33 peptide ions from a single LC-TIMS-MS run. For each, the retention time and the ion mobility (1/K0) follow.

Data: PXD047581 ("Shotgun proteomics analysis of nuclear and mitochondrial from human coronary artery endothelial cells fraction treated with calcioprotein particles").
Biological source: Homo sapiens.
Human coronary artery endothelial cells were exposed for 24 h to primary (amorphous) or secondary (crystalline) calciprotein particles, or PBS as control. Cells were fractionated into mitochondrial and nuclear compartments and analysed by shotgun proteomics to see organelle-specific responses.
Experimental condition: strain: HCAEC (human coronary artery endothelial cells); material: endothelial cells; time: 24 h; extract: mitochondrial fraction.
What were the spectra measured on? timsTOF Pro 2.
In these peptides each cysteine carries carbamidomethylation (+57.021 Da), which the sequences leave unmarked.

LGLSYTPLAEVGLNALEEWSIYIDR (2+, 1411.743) RT 54.5 min; 1/K0 = 1.421
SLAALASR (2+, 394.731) RT 14.3 min; 1/K0 = 0.732
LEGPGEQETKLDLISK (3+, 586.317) RT 25.2 min; 1/K0 = 0.827
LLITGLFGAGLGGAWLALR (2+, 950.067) RT 54.0 min; 1/K0 = 1.147
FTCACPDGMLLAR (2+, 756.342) RT 30.1 min; 1/K0 = 0.998
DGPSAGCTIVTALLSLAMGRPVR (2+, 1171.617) RT 54.4 min; 1/K0 = 1.430
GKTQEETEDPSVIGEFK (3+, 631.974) RT 21.6 min; 1/K0 = 0.836
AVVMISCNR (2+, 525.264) RT 15.3 min; 1/K0 = 0.831
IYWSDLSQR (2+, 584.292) RT 25.9 min; 1/K0 = 0.882
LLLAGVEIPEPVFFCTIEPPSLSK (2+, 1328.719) RT 53.7 min; 1/K0 = 1.381
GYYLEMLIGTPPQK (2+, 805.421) RT 44.2 min; 1/K0 = 1.116
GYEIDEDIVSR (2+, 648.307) RT 25.8 min; 1/K0 = 0.937
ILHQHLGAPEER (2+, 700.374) RT 9.3 min; 1/K0 = 0.990
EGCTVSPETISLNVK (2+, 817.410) RT 29.8 min; 1/K0 = 1.042
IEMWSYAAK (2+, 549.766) RT 26.4 min; 1/K0 = 0.855
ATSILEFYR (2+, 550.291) RT 33.6 min; 1/K0 = 0.864
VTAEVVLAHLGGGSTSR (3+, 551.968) RT 28.6 min; 1/K0 = 0.847
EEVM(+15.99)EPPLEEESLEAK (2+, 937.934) RT 27.2 min; 1/K0 = 1.093
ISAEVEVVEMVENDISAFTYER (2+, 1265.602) RT 54.2 min; 1/K0 = 1.309
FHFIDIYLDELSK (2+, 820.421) RT 47.1 min; 1/K0 = 1.053
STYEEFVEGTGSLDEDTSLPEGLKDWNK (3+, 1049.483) RT 43.6 min; 1/K0 = 1.042
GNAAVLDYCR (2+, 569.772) RT 16.1 min; 1/K0 = 0.870
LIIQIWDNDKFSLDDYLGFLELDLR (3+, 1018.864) RT 54.3 min; 1/K0 = 1.005
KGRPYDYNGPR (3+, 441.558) RT 7.9 min; 1/K0 = 0.749
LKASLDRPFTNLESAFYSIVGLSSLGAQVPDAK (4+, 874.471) RT 52.3 min; 1/K0 = 1.075
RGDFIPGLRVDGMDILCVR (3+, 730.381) RT 44.6 min; 1/K0 = 0.952
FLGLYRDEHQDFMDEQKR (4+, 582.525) RT 24.8 min; 1/K0 = 0.830
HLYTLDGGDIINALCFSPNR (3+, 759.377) RT 46.3 min; 1/K0 = 0.981
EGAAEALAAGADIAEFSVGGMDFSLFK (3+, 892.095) RT 53.2 min; 1/K0 = 1.105
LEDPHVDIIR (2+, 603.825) RT 21.9 min; 1/K0 = 0.906
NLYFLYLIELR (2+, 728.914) RT 52.5 min; 1/K0 = 1.042
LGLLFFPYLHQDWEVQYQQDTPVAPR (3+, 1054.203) RT 51.4 min; 1/K0 = 1.040
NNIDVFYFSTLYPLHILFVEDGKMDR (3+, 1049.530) RT 52.8 min; 1/K0 = 1.126